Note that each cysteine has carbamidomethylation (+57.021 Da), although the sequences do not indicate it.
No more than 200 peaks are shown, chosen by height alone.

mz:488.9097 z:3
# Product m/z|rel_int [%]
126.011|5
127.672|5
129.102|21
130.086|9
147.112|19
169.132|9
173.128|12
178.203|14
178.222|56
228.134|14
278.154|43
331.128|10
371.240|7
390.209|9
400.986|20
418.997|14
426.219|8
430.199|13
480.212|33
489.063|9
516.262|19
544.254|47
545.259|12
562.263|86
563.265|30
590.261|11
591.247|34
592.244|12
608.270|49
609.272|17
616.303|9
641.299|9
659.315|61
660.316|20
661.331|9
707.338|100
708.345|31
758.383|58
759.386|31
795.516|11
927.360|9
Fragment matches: 147.112 y1 +K, 278.154 y2 +M, 480.212 y4 +SD, 608.270 y5 +Q, 707.338 y6 +V, 390.209 b2 +K(+114.04)F, 562.263 b4 +GD, 659.315 b5 +P, 758.383 b6 +V, 129.102 y1-H2O, 130.086 y1-NH3, 590.261 y5-H2O, 591.247 y5-NH3, 544.254 b4-H2O, 641.299 b5-H2O, 228.134 internal VQ, 331.128 internal QSD, 545.259 b4-H2O isotope, 563.265 b4 isotope, 609.272 y5 isotope, 660.316 b5 isotope, 708.345 y6 isotope, 759.386 b6 isotope
Interpretation: K(+114.04)FGDPVVQSDMK (99%)
PTMs: a diglycine remnant of ubiquitin on K1 | Error: -0.4 ppm | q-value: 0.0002 | Source protein: Heat shock 70 kDa protein 1A (HSPA1A, P0DMV8) | Taxon: Homo sapiens

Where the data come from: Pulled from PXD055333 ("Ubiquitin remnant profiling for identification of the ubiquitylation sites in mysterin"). organism=Homo sapiens. Sample conditions: strain: HEK293T; material: cells; genotype: mysterin RING finger and RZ finger mutant (H4014N/H4509A) overexpression; extract: K-ε-GG ubiquitin remnant peptide enrichment. Digestion was done with trypsin. Acquired on Orbitrap Fusion Lumos with HCD.